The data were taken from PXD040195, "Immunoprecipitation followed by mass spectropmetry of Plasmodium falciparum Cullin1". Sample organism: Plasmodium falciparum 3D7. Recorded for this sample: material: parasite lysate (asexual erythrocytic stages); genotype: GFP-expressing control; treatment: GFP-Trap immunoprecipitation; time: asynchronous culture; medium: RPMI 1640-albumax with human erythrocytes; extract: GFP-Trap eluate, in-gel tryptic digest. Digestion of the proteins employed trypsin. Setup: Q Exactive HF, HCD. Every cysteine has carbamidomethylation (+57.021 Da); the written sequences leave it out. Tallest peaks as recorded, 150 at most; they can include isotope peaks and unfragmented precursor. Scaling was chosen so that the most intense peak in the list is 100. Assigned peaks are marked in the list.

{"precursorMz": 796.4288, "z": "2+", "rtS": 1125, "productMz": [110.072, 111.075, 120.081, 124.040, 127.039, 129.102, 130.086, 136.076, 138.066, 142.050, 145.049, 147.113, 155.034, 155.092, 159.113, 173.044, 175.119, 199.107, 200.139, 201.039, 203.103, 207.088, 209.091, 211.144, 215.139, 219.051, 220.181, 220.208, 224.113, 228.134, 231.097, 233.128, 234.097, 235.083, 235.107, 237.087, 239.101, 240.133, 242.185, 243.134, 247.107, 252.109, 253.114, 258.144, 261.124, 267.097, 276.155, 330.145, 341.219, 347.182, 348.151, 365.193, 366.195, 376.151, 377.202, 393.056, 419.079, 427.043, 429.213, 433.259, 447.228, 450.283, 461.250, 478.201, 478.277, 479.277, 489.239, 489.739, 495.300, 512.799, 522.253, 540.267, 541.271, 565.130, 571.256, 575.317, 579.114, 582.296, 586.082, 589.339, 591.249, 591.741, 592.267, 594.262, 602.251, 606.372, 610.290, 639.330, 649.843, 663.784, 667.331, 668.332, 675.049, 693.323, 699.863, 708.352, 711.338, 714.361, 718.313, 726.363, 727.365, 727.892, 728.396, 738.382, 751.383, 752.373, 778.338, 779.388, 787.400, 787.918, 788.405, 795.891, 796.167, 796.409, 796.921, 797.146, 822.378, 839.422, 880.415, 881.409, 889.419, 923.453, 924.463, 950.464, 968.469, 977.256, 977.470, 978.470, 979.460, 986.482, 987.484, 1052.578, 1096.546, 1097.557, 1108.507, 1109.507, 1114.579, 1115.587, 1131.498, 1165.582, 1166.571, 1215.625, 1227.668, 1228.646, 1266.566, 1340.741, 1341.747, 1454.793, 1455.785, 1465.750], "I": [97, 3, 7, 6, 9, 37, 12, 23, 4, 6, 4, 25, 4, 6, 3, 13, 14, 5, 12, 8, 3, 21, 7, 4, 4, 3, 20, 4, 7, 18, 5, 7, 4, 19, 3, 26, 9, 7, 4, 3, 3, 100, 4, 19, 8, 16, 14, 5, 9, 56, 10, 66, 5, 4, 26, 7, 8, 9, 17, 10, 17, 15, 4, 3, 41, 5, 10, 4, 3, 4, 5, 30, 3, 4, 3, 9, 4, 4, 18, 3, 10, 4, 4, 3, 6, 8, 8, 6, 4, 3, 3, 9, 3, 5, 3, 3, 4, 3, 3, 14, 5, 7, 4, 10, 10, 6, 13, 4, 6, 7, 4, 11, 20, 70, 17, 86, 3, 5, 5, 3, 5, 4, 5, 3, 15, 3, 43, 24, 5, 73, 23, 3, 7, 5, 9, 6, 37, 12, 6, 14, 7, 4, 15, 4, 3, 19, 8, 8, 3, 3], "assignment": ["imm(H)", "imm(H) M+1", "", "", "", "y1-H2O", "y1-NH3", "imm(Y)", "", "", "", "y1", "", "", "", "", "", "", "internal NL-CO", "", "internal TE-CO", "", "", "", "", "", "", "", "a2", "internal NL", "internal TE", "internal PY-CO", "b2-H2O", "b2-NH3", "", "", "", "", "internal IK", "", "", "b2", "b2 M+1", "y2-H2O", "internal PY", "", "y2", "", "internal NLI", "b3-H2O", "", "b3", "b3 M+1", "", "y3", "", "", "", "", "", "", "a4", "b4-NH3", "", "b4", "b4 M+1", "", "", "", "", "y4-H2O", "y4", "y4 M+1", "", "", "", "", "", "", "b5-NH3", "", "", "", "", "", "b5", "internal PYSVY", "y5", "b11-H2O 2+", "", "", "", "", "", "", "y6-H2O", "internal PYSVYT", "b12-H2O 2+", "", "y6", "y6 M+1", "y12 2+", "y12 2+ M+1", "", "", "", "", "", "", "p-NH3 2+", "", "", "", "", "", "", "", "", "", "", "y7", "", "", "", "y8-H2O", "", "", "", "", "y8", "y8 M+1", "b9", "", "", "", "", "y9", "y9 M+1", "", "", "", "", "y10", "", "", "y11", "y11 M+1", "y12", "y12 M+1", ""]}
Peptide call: HNLIKPYSVYTEK (confidence 99%)
Calculated mass: 1590.8406 Da | Error: +1.5 ppm | Matched intensity: 53% | Cleavages seen: 12 of 12 | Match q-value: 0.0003 | Protein's organism: Plasmodium falciparum | Neutral mass: 1590.843 Da | Order taken from the database: none